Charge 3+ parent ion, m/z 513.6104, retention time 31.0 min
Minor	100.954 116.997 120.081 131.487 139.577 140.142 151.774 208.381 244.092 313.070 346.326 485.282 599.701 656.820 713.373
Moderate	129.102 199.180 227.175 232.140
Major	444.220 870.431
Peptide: ILENAKPLTDPDGR
How sure: 90%
Formula: C66H111N19O23; Mass error: -0.4 ppm; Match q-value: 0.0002
Matched peaks: 199.180 is a2, 227.175 is b2, 232.140 is y2, 244.092 is internal-EN, 444.220 is y4, 713.373 is y13 2+, 870.431 is y8

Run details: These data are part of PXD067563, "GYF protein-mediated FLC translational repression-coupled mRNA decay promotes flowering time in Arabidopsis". The sample was taken from Arabidopsis thaliana. Conditions of this sample: material: seedlings; time: 1 week old; genotype: wild type; treatment: GFP-Trap pull-down; extract: GFP-Trap immunoprecipitate, on-bead digest. Digestion protease: trypsin. MS instrument: Orbitrap Eclipse | fragmentation: HCD.